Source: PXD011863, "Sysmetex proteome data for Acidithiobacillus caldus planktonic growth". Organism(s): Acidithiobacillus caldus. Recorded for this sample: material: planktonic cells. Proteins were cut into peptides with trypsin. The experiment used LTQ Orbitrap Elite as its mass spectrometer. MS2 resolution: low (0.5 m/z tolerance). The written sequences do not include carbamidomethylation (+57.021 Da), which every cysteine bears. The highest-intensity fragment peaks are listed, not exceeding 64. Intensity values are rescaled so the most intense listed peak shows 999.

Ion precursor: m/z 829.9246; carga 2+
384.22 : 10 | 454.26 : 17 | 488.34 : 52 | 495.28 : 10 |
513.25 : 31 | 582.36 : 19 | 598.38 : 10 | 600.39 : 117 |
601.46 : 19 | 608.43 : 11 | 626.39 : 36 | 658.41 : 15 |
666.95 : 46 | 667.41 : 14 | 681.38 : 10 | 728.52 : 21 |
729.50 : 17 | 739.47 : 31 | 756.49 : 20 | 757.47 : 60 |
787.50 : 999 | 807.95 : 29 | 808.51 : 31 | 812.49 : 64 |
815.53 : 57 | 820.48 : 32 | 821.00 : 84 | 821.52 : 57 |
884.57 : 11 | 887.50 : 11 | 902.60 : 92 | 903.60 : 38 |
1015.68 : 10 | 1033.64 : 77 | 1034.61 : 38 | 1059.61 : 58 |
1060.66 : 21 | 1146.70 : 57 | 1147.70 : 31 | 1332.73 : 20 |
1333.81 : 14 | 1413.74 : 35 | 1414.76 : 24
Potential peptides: {"TN[Ammonia-loss]KGELMSSKPQEVK": "70%"}
Measured neutral mass: 1657.835 Da
Interpreted peaks: 384.22 -> b4+, 495.28 -> b5-H2O+, 513.25 -> b5+, 600.39 -> y5+, 601.46 -> y5+ isotope, 608.43 -> b6-H2O+, 626.39 -> b6+, 666.95 -> y12++, 728.52 -> y6+, 739.47 -> b7-H2O+, 757.47 -> b7+, 815.53 -> y7+, 821.00 -> precursor-H2O++, 884.57 -> y8-H2O+, 902.60 -> y8+, 903.60 -> y8+ isotope, 1033.64 -> y9+, 1034.61 -> y9+ isotope, 1059.61 -> b10+, 1060.66 -> b10+ isotope, 1146.70 -> y10+, 1147.70 -> y10+ isotope, 1332.73 -> y12+, 1333.81 -> y12+ isotope, 1413.74 -> b13+, 1414.76 -> b13+ isotope